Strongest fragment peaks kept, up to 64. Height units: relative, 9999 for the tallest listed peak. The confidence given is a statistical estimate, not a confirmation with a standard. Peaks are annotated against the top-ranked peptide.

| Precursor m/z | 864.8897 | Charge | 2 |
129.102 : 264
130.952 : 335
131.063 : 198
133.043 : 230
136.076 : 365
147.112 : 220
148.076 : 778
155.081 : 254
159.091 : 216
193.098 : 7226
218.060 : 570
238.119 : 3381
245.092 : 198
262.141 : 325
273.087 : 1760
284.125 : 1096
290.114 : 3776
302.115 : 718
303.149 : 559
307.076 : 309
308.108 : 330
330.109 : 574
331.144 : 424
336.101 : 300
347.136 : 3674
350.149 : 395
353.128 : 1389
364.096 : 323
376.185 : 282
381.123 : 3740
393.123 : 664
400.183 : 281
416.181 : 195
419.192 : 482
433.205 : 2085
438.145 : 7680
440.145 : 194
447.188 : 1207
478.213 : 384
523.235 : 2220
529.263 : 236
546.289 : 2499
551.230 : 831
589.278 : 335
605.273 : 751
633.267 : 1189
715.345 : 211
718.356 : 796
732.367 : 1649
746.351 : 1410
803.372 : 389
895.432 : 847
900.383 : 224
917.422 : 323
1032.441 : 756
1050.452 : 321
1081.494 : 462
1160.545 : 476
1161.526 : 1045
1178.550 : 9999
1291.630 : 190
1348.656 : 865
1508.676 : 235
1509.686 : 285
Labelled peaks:
  147.112 y(1) +K
  262.141 y(2) +D
  376.185 y(3) +N
  433.205 y(4) +G
  546.289 y(5) +L
  732.367 y(6) +W
  895.432 y(7) +Y
  1081.494 y(9) +GE
  1178.550 y(10) +P
  1291.630 y(11) +I
  1348.656 y(12) +G
  1508.676 y(13) +C(+57.02)
  381.123 b(2) +(+57.02)-YC(+57.02)
  438.145 b(3) +G
  551.230 b(4) +I
  129.102 y(1)-H2O
  416.181 y(4)-NH3
  529.263 y(5)-NH3
  715.345 y(6)-NH3
  1160.545 y(10)-H2O
  1161.526 y(10)-NH3
  193.098 a(1)
  353.128 a(2)
  523.235 a(4)
  155.081 internal PG
  218.060 internal C(+57.02)G
  284.125 internal PGE
  331.144 internal C(+57.02)GI
  350.149 internal YW
  400.183 internal LGND
  447.188 internal PGEY
  633.267 internal PGEYW
  746.351 internal PGEYWL
  133.043 imm. C(cam)
  136.076 imm. Y
  159.091 imm. W
  1509.686 y(13) 13C
Best hit: (+57.02)-YC(+57.02)GIPGEYWLGNDK, very likely
Formula: C78H109N19O24S
Calculated mass: 1727.7614 Da
Error: +2.0 ppm
Backbone bonds with an ion: 12 of 13
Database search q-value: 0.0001
Observed mass: 1727.765 Da

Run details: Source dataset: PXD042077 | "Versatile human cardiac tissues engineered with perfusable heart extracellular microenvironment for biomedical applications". Sample from Sus scrofa domesticus. The digest was prepared with trypsin. Fragmentation by HCD; spectra measured on Q Exactive HF.